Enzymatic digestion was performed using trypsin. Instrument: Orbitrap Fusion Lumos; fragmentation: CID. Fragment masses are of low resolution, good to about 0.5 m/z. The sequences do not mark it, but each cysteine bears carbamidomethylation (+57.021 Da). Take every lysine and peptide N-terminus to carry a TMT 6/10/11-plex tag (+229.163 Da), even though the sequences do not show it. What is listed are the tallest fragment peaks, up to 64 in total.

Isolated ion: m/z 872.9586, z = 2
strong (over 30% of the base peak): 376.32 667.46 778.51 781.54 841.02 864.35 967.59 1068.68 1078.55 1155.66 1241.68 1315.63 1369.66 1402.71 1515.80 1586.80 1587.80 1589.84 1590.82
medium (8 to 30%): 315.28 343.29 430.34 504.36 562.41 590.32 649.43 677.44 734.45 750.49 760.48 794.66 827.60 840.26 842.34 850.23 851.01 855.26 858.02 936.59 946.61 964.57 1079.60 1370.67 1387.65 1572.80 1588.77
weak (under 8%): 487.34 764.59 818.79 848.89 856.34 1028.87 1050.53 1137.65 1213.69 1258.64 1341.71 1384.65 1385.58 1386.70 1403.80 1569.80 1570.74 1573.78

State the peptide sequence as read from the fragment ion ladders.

Precursor (2+) at m/z 872.9586: neutral mass 1743.903 Da.

Beginning at water plus a proton (19.018), read the y ions from the C-terminus:
y1 376.32: +357.30 = K(+229.16)
y2 504.36: +128.04 = Q
y3 667.46: +163.10 = Y
y4 781.54: +114.08 = N
y5 967.59: +186.05 = W
y6 1068.68: +101.09 = T
y7 1155.66: +86.98 = S
y8 1315.63: +159.97 = C(+57.02)
y9 1402.71: +87.08 = S
Last y ion to whole peptide (MH+): 342.20 = L/I with the terminal +229.16

b series, read from the N-terminus, beginning at a proton (1.007):
b1 343.29: +342.28 = L/I with the terminal +229.16
b2 430.34: +87.05 = S
b3 590.32: +159.98 = C(+57.02)
b4 677.44: +87.12 = S
b5 778.51: +101.07 = T
b6 964.57: +186.06 = W
b7 1078.55: +113.98 = N
b8 1241.68: +163.13 = Y
b9 1369.66: +127.98 = Q
Beyond the last b ion, up to the whole peptide (MH+, less water): 357.24 = K(+229.16)

The spectrum is assigned to LSCSTWNYQK, calculated mass 1743.902 Da. The ladders do not distinguish L from I.

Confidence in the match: 99%
Explained peaks: 1402.71: y9; 864.35: parent-H2O++; 1078.55: b7; 781.54: y4; 1369.66: b9; 967.59: y5; 667.46: y3; 1155.66: y7; 1241.68: b8; 778.51: b5; 376.32: y1; 1068.68: y6; 1315.63: y8; 504.36: y2; 964.57: b6; 343.29: b1; 677.44: b4; 590.32: b3; 936.59: a6; 430.34: b2; 649.43: a4 or y3-H2O; 946.61: b6-H2O; 750.49: a5; 1370.67: b9 M+1; 562.41: a3; 1079.60: b7 M+1; 760.48: b5-H2O; 315.28: a1; 1213.69: a8; 487.34: y2-NH3; 1403.80: y9 M+1; 1384.65: y9-H2O; 764.59: y4-NH3; 1385.58: y9-H2O M+1; 1341.71: a9; 1137.65: y7-H2O